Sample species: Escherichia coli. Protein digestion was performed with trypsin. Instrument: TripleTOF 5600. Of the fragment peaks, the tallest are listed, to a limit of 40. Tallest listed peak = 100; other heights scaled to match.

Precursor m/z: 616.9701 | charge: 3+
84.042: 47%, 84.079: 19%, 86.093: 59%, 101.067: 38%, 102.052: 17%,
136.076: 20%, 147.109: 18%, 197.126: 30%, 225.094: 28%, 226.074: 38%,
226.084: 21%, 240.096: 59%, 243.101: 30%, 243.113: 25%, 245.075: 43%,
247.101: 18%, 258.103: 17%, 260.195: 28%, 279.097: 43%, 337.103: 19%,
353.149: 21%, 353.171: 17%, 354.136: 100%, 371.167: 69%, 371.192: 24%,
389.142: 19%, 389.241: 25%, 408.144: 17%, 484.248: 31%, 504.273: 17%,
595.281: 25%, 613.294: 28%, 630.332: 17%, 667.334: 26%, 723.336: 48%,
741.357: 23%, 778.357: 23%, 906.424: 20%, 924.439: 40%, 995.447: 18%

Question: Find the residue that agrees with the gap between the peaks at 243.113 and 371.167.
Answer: A residue mass of 128.059, that of glutamine (Q), matches the observed gap of 128.054.

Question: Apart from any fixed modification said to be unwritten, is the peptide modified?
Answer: No reportable modification.

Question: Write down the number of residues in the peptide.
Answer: A total of 15 residues.

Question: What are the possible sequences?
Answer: QNQLEQLAEQYDELK
Match probability: 99%
Other possibilities: none

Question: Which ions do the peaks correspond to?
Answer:
86.093  immonium L/I
136.076  immonium Y
225.094  b2-H2O
226.084  b2-NH3
243.113  b2
260.195  y2
279.097  internal YD
354.136  b3-NH3
371.167  b3
371.192  internal QLE
389.241  y3
408.144  internal YDE
484.248  b4
504.273  y4
595.281  b5-H2O
613.294  b5
667.334  y5
723.336  b6-H2O
741.357  b6
778.357  y6-NH3
906.424  y7-H2O
924.439  y7